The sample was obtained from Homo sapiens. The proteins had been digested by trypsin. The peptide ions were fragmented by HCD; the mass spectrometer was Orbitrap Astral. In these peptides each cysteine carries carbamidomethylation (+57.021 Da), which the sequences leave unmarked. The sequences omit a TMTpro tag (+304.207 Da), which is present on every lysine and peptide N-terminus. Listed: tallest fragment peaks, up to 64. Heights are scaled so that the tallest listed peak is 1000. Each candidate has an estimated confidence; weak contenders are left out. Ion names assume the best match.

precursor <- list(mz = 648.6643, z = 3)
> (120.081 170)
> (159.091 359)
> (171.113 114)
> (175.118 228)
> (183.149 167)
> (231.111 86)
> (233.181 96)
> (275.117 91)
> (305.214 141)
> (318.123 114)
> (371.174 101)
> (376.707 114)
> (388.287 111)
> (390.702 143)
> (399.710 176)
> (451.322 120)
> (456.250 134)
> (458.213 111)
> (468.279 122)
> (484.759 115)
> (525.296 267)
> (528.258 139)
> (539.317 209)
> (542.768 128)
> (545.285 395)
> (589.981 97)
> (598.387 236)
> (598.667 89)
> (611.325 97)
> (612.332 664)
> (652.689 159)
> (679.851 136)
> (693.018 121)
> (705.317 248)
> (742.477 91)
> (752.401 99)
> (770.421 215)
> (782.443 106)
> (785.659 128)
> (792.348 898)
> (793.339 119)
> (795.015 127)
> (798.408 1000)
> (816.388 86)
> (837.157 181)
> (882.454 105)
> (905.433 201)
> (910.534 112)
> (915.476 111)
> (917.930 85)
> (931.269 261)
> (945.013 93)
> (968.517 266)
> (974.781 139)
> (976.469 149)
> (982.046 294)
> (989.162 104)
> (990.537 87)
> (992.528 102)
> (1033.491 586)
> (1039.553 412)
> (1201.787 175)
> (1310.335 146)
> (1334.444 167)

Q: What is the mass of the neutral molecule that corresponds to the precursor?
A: 1942.971 Da, from (m/z − 1.00728) × 3.

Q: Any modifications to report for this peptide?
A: Nope.

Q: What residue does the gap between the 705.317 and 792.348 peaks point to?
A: The gap is 87.031, which matches serine (S), residue mass 87.032.

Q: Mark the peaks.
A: 159.091: W immonium; 171.113: int(LG); 175.118: y1; 305.214: tag ion; 318.123: y2-NH3; 371.174: int(CPI); 468.279: b1; 525.296: b2; 528.258: y4-NH3; 545.285: y4; 612.332: b3; 705.317: y5; 792.348: y6; 798.408: b4; 905.433: y7; 968.517: b6; 976.469: y8; 1033.491: y9; 1039.553: b7

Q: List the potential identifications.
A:
  YGSWLGAISCPICR - 99%

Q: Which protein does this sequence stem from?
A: E3 ubiquitin-protein ligase RNF170 (RNF170, Q96K19), residues 117 to 130.

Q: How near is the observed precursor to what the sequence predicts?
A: Error in ppm: -0.4 (calculated m/z 648.6645).